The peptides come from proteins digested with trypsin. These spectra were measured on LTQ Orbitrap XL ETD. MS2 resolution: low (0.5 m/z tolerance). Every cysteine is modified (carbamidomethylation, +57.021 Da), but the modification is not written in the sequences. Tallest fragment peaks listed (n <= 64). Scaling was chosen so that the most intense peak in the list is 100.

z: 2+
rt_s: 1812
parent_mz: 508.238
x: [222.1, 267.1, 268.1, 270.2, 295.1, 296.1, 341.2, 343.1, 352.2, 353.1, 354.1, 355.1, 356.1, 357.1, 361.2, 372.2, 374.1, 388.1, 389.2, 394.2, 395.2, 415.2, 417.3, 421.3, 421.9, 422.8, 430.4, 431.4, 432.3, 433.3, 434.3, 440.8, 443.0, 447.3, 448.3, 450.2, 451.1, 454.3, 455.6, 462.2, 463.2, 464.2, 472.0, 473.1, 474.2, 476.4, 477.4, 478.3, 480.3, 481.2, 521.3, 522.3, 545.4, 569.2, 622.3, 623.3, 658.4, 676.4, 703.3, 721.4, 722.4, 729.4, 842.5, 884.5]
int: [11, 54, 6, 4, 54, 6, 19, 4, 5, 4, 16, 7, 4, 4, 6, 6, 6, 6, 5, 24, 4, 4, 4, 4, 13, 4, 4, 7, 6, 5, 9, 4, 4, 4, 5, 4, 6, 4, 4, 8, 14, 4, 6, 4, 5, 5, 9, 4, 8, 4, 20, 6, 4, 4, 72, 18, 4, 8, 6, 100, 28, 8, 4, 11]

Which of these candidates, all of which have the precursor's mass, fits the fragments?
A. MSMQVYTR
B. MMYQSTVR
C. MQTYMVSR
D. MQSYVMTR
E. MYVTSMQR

Answer: E

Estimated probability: 99%
Marked peaks: 267.1: a2; 295.1: b2; 394.2: b3; 395.2: b3 13C; 417.3: y3-17; 434.3: y3; 477.4: b4-18; 478.3: b4-18 13C; 521.3: y4; 522.3: y4 13C; 622.3: y5; 623.3: y5 13C; 703.3: y6-18; 721.4: y6; 722.4: y6 13C; 884.5: y7